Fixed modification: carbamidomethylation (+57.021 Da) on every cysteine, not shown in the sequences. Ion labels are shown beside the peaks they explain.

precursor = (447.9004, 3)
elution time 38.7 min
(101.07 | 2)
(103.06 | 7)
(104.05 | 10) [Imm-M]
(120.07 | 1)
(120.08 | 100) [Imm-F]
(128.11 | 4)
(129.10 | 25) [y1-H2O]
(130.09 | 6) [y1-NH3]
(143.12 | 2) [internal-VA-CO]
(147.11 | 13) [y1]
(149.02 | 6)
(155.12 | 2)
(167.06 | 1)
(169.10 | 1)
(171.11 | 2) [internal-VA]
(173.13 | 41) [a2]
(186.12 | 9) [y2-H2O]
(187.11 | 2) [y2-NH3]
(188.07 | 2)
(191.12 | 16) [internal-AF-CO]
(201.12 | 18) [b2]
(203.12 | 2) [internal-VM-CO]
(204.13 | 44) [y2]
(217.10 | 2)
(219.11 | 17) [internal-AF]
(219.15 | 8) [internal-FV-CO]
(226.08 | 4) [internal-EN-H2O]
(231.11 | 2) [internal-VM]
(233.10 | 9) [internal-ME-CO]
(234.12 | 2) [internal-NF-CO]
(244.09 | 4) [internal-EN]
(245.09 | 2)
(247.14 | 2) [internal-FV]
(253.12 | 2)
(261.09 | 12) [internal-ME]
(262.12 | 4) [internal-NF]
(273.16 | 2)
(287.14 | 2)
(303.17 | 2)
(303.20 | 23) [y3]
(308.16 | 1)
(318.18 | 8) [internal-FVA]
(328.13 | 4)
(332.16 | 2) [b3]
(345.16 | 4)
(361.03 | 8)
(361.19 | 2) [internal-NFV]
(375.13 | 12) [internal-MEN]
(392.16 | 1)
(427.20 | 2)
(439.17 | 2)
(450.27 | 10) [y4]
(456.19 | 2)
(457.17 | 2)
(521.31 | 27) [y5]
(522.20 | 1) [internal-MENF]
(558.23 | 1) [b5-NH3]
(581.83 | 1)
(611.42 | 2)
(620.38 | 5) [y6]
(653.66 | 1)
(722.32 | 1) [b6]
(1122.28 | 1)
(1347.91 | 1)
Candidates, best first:
1. TVMENFVAFVGK (prob. 99%)
Modified residues: none
Molecular formula: C62H96N14O17S
Precursor mass error: -0.4 ppm
Cleavages seen: 8 of 11
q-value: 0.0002
Observed mass: 1340.679 Da

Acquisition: Protein digestion was performed with trypsin. The fragmentation method was HCD, and the measurements were made on Q Exactive.